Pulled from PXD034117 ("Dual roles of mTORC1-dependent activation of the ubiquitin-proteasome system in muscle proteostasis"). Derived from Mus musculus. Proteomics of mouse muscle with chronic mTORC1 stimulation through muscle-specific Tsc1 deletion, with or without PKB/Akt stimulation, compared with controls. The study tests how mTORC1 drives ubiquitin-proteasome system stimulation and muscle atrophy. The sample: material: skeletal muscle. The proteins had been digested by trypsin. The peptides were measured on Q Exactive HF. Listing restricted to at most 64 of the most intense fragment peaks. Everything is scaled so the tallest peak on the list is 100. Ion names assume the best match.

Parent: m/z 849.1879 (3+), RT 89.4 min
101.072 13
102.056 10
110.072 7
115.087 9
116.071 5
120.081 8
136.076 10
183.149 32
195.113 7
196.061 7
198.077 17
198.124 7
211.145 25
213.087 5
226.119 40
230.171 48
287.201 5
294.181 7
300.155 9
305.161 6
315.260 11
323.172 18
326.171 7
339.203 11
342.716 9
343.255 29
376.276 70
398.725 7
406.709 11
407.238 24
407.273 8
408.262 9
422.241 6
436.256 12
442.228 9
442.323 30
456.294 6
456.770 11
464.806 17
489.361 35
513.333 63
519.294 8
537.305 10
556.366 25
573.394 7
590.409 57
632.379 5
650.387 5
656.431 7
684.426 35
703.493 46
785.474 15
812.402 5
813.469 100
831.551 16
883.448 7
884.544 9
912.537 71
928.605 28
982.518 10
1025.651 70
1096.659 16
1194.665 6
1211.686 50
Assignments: 376.276 -> y1 +K[TMT6plex], 489.361 -> y2 +I, 590.409 -> y3 +T, 703.493 -> y4 +L, 831.551 -> y5 +Q, 928.605 -> y6 +P, 464.806 -> y6 2+, 1025.651 -> y7 +P, 513.333 -> y7 2+, 343.255 -> b1 +[TMT6plex]-L, 442.323 -> b2 +V, 556.366 -> b3 +N, 684.426 -> b4 +Q, 813.469 -> b5 +E, 912.537 -> b6 +V, 1096.659 -> b8 +LA, 1211.686 -> b9 +D, 407.273 -> y5-H2O 2+, 456.294 -> y6-NH3 2+, 1194.665 -> b9-NH3, 315.260 -> a1, 656.431 -> a4, 785.474 -> a5, 884.544 -> a6, 183.149 -> internal PL-CO, 195.113 -> internal PP, 198.124 -> internal PQ-CO, 211.145 -> internal PL, 213.087 -> internal DP, 226.119 -> internal PQ, 294.181 -> internal VPP, 300.155 -> internal LAD, 323.172 -> internal PPQ, 326.171 -> internal DPL, 339.203 -> internal PQL, 422.241 -> internal VPPQ, 436.256 -> internal PPQL, 537.305 -> internal PPQLT, 632.379 -> internal PLVPPQ, 650.387 -> internal PPQLTI, 101.072 -> immonium Q, 102.056 -> immonium E, 230.171 -> whole tag
Best hit: [TMT6plex]-LVNQEVLADPLVPPQLTIK[TMT6plex]
Probability: 99%
Modified residues: a TMT 6/10/11-plex tag on the N-terminus and a TMT 6/10/11-plex tag on K19
Precursor mass error: +4.8 ppm
Bonds covered: 15 of 18
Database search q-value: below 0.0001
Neutral mass: 2544.542 Da